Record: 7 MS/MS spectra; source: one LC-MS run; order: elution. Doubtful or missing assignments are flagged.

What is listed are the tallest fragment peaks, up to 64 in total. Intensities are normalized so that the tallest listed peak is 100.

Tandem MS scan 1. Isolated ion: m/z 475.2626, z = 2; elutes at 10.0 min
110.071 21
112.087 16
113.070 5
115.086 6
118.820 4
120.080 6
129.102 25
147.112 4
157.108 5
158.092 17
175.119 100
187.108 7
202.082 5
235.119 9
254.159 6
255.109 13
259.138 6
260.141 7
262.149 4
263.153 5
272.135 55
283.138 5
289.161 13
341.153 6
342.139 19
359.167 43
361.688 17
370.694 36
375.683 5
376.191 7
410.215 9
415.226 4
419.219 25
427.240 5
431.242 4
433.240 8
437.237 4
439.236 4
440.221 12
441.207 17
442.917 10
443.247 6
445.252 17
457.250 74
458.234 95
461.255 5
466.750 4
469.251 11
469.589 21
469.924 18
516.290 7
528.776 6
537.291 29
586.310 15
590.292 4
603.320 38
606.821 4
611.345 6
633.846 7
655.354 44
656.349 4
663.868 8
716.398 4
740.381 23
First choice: unidentified

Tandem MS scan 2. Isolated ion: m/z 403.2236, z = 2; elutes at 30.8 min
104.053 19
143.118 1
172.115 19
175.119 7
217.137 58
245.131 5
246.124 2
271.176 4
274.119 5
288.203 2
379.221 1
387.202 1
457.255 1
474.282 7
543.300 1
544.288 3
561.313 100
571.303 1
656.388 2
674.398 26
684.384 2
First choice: MLVMGVR
Assignment confidence: 55%
Other candidates: n/a
Fragment matches:
104.053 19 imm M
143.118 1 ?
172.115 19 ?
175.119 7 y1
217.137 58 a2
245.131 5 b2
246.124 2 ?
271.176 4 ?
274.119 5 ?
288.203 2 ?
379.221 1 ?
387.202 1 ?
457.255 1 ?
474.282 7 ?
543.300 1 ?
544.288 3 y5-NH3
561.313 100 y5
571.303 1 ?
656.388 2 ?
674.398 26 y6
684.384 2 ?

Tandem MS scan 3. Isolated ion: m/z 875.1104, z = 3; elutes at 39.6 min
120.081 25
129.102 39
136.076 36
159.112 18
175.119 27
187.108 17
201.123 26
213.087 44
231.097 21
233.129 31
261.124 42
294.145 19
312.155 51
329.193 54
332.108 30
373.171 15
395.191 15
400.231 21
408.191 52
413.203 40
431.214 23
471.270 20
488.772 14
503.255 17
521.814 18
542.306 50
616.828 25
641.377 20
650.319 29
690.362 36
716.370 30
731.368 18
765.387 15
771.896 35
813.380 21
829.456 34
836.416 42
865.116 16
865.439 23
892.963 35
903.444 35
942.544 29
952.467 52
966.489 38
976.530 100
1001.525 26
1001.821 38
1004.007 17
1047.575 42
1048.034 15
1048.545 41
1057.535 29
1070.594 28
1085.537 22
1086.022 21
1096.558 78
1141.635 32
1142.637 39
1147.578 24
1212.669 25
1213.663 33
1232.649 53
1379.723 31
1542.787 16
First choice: ETVTPYFIEYFGQAPTHVAAAPGR with an M+1 precursor
Assignment confidence: 90%
Other candidates: n/a
Explained intensity: 61%
Fragment matches:
120.081 25 imm F
129.102 39 ?
136.076 36 imm Y
159.112 18 ?
175.119 27 y1
187.108 17 ?
201.123 26 TV internal
213.087 44 b2-H2O
231.097 21 b2
233.129 31 PY-CO internal
261.124 42 PY internal
294.145 19 ?
312.155 51 b3-H2O
329.193 54 y3
332.108 30 ?
373.171 15 ?
395.191 15 ?
400.231 21 y4
408.191 52 PYF internal
413.203 40 b4-H2O
431.214 23 b4
471.270 20 y5
488.772 14 y10^2+
503.255 17 ?
521.814 18 ?
542.306 50 y6
616.828 25 y13^2+
641.377 20 y7
650.319 29 PYFIE internal
690.362 36 y14^2+
716.370 30 ?
731.368 18 ?
765.387 15 ?
771.896 35 y15^2+
813.380 21 PYFIEY internal
829.456 34 ?
836.416 42 y16^2+
865.116 16 ?
865.439 23 ?
892.963 35 y17^2+
903.444 35 ?
942.544 29 ?
952.467 52 ?
966.489 38 y18^2+
976.530 100 y10
1001.525 26 ?
1001.821 38 ?
1004.007 17 ?
1047.575 42 y11
1048.034 15 y19^2+
1048.545 41 ?
1057.535 29 ?
1070.594 28 ?
1085.537 22 ?
1086.022 21 ?
1096.558 78 y20^2+
1141.635 32 ?
1142.637 39 ?
1147.578 24 b21^2+
1212.669 25 ?
1213.663 33 ?
1232.649 53 y13
1379.723 31 y14
1542.787 16 y15
Likely co-fragmented peptide: SVADYAAQLLNVQAER [z=2] - b2 = 187.11 | b4 = 373.17 | y4 = 503.26 | y6 = 716.37 | y7 = 829.46 | y8 = 942.54 | y9 = 1070.59 | y10 = 1141.64 | y11 = 1212.67

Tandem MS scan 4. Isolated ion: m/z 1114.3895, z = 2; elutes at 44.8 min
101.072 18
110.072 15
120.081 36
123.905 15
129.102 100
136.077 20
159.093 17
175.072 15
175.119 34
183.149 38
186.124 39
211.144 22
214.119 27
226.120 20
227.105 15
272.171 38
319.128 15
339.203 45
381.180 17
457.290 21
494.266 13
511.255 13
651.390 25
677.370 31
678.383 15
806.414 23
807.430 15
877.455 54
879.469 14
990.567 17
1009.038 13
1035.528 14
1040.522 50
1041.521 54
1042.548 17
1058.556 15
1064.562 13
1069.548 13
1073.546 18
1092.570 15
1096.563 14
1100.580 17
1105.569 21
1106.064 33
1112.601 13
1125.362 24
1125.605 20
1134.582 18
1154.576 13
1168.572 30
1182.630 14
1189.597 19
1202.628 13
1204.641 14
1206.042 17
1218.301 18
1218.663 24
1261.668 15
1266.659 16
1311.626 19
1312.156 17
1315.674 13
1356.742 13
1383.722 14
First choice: unidentified

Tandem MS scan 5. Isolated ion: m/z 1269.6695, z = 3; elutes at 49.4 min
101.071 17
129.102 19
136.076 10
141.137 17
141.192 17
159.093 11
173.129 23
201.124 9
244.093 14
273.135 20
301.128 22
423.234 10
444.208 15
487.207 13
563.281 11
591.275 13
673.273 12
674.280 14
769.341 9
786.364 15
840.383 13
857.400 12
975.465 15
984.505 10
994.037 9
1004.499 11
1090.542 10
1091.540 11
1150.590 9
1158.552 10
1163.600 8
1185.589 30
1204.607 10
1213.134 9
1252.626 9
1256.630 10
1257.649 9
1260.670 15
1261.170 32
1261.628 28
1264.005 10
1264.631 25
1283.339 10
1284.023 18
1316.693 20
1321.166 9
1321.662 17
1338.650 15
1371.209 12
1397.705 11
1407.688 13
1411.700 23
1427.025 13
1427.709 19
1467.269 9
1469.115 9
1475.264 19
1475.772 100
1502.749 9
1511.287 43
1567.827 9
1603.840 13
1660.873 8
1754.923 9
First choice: not identified

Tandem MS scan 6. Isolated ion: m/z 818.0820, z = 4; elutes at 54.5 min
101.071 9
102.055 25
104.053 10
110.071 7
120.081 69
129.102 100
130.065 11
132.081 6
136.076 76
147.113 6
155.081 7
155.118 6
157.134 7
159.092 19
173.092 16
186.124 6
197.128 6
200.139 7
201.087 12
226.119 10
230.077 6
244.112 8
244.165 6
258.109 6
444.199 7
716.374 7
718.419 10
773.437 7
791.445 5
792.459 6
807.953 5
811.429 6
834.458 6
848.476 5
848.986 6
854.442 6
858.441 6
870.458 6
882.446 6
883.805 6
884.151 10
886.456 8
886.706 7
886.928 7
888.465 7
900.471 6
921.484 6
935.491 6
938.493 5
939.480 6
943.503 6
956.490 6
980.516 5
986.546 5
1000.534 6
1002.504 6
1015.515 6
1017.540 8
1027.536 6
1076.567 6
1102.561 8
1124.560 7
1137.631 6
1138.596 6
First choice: unidentified

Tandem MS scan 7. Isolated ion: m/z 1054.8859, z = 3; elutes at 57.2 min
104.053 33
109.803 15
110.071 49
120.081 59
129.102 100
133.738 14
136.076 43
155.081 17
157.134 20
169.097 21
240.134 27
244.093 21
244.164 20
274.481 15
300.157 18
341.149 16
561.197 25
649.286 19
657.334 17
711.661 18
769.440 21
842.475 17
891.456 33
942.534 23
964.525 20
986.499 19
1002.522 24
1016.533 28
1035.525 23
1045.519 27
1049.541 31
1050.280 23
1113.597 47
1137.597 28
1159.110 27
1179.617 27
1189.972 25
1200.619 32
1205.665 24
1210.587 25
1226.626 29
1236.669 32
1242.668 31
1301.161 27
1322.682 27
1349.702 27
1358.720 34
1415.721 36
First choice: unknown

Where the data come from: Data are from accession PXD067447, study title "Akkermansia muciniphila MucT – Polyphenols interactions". The material is from Akkermansia muciniphila ATCC BAA-835. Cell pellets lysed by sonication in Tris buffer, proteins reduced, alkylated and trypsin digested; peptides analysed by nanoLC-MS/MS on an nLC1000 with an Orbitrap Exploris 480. Experimental condition: strain: MucT (ATCC BAA-835); material: cells; medium: basal medium; treatment: vehicle control; time: 21 h. Digestion protease: trypsin. The fragmentation method was HCD, and the measurements were made on Orbitrap Exploris 480.